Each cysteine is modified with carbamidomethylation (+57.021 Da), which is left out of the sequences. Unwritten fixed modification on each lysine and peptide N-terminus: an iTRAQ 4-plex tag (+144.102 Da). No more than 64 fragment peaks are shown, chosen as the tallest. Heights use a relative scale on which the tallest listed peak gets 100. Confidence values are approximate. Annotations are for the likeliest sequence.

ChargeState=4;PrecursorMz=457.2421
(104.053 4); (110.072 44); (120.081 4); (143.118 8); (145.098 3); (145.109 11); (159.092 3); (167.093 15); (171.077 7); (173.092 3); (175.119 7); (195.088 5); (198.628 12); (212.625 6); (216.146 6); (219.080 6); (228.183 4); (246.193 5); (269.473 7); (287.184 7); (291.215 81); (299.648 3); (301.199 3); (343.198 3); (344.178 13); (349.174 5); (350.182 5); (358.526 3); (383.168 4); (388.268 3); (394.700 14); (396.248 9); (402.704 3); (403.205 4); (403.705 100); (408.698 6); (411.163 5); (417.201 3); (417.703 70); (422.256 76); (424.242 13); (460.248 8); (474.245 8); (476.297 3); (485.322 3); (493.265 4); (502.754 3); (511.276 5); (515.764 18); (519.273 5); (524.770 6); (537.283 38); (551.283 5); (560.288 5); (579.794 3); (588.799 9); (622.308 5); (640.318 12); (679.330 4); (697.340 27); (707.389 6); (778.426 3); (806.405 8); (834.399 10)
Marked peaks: imm. M = 104.053, imm. H = 110.072, int TA-28 = 145.098, whole tag = 145.109, int GH-28 = 167.093, int TA = 173.092, int GH = 195.088, b3(2+) = 212.625, b1 = 216.146, b2 = 287.184, y1 = 291.215, int ITAG = 343.198, b6(2+) = 349.174, b9(3+) = 350.182, a3 = 396.248, b7-18(2+) = 408.698, int HSEG = 411.163, b7(2+) = 417.703, y2 = 422.256, b3 = 424.242, b8(2+) = 474.245, b4-18 = 493.265, b4 = 511.276, b9-18(2+) = 515.764, y3-18 = 519.273, b9(2+) = 524.770, y3 = 537.283, b10-18(2+) = 551.283, b10(2+) = 560.288, b11-18(2+) = 579.794, b11(2+) = 588.799, b5-18 = 622.308, b5 = 640.318, b6-18 = 679.330, b6 = 697.340, y5 = 707.389, y6 = 778.426, a7 = 806.405, b7 = 834.399
Putative peptide: AAHSEGHITAGLDMK - near certain, 99%
Formula: C72[13C]6H128N22[15N]2O24S
Calculated mass: 1824.9396 Da
Precursor error: -0.2 ppm
Bonds covered: 14 of 14
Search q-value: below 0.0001
Species: Mus musculus
Order not fixed by the main ion series: none

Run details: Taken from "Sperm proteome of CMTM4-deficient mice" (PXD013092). Sample organism: Mus musculus. Sample details: material: sperm; itraq mix: Cmtm4 knockout and wild type. Proteins were proteolysed with trypsin. The data come from Q Exactive.